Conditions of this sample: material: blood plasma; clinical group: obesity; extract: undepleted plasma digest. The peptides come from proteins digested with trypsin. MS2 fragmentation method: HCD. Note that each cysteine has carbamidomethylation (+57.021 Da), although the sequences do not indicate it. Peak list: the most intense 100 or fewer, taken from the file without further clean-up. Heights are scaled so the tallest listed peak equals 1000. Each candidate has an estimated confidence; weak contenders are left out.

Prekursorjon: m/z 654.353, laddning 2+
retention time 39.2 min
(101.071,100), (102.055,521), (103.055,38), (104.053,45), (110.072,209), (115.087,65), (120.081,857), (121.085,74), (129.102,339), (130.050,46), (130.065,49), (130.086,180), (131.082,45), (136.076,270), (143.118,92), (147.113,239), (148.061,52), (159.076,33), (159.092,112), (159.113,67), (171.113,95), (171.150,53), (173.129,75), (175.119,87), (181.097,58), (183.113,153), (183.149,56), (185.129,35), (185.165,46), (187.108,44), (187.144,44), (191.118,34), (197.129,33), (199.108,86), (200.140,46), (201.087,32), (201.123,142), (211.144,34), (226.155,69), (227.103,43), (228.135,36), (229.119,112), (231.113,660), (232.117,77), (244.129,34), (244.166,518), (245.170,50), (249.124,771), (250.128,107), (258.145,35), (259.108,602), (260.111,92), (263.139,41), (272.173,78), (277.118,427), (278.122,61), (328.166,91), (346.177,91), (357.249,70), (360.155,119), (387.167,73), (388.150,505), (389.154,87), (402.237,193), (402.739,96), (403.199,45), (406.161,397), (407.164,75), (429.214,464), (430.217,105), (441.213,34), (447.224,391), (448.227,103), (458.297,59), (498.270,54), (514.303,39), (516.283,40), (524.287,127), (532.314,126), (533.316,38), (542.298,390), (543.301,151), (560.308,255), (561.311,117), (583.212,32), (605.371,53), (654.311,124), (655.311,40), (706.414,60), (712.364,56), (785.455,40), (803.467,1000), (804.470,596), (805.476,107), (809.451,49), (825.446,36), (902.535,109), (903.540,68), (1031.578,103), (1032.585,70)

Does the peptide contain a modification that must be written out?
Yes, as follows: deamidation on Q3.

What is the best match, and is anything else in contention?
1) EFQ(+0.98)VPTFTIPK - probable

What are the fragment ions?
147.113: y1; 244.166: y2; 357.249: y3; 458.297: y4; 605.371: y5; 706.414: y6; 803.467: y7; 402.237: y7(2+); 902.535: y8; 1031.578: y9; 277.118: b2; 406.161: b3; 129.102: y1-H2O; 130.086: y1-NH3; 226.155: y2-H2O; 785.455: y7-H2O; 259.108: b2-H2O; 388.150: b3-H2O; 102.055: a1; 249.124: a2; 171.113: internal PT-CO; 181.097: internal PT-H2O; 183.149: internal IP-CO; 197.129: internal VP; 199.108: internal PT; 201.123: internal Q(+0.98)V-CO; 211.144: internal IP; 229.119: internal Q(+0.98)V; 328.166: internal PTF-H2O; 346.177: internal PTF; 447.224: internal PTFT; 560.308: internal PTFTI; 120.081: imm F; 121.085: imm F iso1; 245.170: y2 iso1; 250.128: a2 iso1; 260.111: b2-H2O iso1; 278.122: b2 iso1; 389.154: b3-H2O iso1; 402.739: y7(2+) iso1; 407.164: b3 iso1; 448.227: internal PTFT iso1; 561.311: internal PTFTI iso1; 804.470: y7 iso1; 805.476: y7 iso2; 903.540: y8 iso1; 1032.585: y9 iso1

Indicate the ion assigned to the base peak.
It is y7 at m/z 803.467: the last 7 residues (PTFTIPK), charge 1+.

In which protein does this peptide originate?
Apolipoprotein B-100 (APOB, P04114), residues 1334 to 1344.

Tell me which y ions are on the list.
y1, y2, y3, y4, y5, y6, y7, y8 and y9.

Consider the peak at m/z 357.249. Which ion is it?
m/z 357.249, ion y3, the last 3 residues (IPK), charge 1+.